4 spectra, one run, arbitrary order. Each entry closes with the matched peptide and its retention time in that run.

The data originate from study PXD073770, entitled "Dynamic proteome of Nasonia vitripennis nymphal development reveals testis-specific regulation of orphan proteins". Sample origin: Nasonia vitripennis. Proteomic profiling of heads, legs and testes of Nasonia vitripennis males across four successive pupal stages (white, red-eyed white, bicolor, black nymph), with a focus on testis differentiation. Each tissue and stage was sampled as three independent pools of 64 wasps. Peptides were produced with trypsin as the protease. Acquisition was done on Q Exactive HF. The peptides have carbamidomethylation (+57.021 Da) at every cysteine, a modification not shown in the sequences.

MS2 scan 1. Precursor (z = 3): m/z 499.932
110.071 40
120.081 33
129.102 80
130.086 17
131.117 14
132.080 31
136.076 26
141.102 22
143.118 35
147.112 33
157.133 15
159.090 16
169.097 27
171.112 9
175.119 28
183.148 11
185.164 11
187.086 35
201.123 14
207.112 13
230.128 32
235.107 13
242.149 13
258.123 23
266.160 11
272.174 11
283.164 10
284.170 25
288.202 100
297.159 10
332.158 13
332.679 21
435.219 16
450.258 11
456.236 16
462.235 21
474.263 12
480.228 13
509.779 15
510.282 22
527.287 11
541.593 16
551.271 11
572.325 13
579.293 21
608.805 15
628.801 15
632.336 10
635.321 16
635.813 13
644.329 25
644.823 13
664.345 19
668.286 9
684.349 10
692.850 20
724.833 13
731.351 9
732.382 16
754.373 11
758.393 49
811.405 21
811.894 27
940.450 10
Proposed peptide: LPAYLEFHKDHK
Posterior probability: 0.99
Peak labels: y1-H2O = 129.102; imm. H = 110.071; y1 = 147.112; imm. F = 120.081; imm. Y = 136.076; y2 = 284.170; y10²⁺ = 644.329; y5²⁺ = 332.679; y11³⁺ = 462.235; y6 = 811.405; y11²⁺ = 692.850; y5 = 664.345; y1-NH3 = 130.086; y10-H2O²⁺ = 635.321; y9²⁺ = 608.805; internal-PAY = 332.158; y10-NH3²⁺ = 635.813; y4 = 527.287; a2 = 183.148; y2-H2O = 266.160; y11-NH3²⁺ = 684.349; y7 = 940.450
Elution time: 33.0 minutes

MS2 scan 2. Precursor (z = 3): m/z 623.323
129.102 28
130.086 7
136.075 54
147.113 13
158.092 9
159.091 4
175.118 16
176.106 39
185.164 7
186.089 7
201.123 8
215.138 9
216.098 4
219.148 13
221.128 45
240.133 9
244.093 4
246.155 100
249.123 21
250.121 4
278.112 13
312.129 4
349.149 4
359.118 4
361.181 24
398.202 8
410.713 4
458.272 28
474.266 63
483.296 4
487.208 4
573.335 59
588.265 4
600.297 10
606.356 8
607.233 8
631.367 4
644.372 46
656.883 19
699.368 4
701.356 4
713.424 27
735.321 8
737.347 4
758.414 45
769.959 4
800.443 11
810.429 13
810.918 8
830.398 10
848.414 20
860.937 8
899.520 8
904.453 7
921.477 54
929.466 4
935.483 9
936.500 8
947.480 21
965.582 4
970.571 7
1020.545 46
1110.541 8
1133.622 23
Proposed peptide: FTDDQKIVYNAVLDAR
Posterior probability: 0.99
Peak labels: y2 = 246.155; y4 = 474.266; y5 = 573.335; imm. Y = 136.075; y8 = 921.477; y9 = 1020.545; y6 = 644.372; y7 = 758.414; a2 = 221.128; y3 = 361.181; y10 = 1133.622; b2 = 249.123; b8 = 947.480; b7 = 848.414; y1 = 175.118; internal-YN = 278.112; y14²⁺ = 810.429; b7-H2O = 830.398; y1-NH3 = 158.092; b5 = 607.233; b6 = 735.321; y15²⁺ = 860.937; b9 = 1110.541; y8-NH3 = 904.453; internal-YNA = 349.149; internal-DQ = 244.093; b8-H2O = 929.466; y11²⁺ = 631.367; internal-DQ-CO = 216.098; internal-DDQ = 359.118
Elution time: 64.6 minutes

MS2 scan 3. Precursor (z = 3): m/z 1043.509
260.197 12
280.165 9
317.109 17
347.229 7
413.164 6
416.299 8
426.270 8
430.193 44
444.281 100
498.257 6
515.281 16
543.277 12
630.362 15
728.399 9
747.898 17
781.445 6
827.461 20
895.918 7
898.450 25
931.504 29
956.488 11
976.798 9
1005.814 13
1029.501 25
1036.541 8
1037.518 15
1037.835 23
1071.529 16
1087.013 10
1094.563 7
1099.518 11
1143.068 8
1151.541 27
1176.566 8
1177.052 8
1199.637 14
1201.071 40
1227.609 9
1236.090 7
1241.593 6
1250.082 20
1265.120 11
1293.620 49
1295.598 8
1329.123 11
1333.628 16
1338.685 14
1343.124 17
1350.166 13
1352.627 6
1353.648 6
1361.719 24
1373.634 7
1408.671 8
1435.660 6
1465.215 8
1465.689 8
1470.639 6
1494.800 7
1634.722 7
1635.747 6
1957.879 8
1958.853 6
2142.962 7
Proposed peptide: LSNDLGKVEDFDWDRPFYPGFWPSLK
Posterior probability: 0.99
Peak labels: y4 = 444.281; y21²⁺ = 1293.620; b4 = 430.193; y19²⁺ = 1201.071; y8 = 931.504; y18²⁺ = 1151.541; y16²⁺ = 1029.501; y14²⁺ = 898.450; precursor-NH3³⁺ = 1037.835; b8 = 827.461; b21²⁺ = 1250.082; b22²⁺ = 1343.124; y12²⁺ = 747.898; internal-SND = 317.109; a5 = 515.281; b10 = 1071.529; b12 = 1333.628; y5 = 630.362; y11 = 1338.685; y25³⁺ = 1005.814; y22²⁺ = 1350.166; y2 = 260.197; b5 = 543.277; b18²⁺ = 1099.518; y20²⁺ = 1265.120; y17²⁺ = 1087.013; y24³⁺ = 976.798; b7 = 728.399; y4-H2O = 426.270; y9 = 1094.563; y12 = 1494.800; y3 = 347.229; b14 = 1634.722; b15²⁺ = 895.918; b4-NH3 = 413.164
Elution time: 84.2 minutes

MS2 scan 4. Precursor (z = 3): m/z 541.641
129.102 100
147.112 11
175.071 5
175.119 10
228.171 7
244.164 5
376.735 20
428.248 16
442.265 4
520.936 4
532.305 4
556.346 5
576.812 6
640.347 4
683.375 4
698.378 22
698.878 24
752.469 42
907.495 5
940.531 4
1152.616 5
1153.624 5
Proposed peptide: VKKDPDSTPVKPSPK
Posterior probability: 0.99
Peak labels: y1-H2O = 129.102; y7 = 752.469; y13²⁺ 13C = 698.878; y13²⁺ = 698.378; y7²⁺ = 376.735; y4 = 428.248; y1 = 147.112; b2 = 228.171; y11²⁺ = 576.812; y11 13C = 1153.624; y11 = 1152.616; y2 = 244.164; y5 = 556.346; b6 = 683.375; y9 = 940.531
Elution time: 9.1 minutes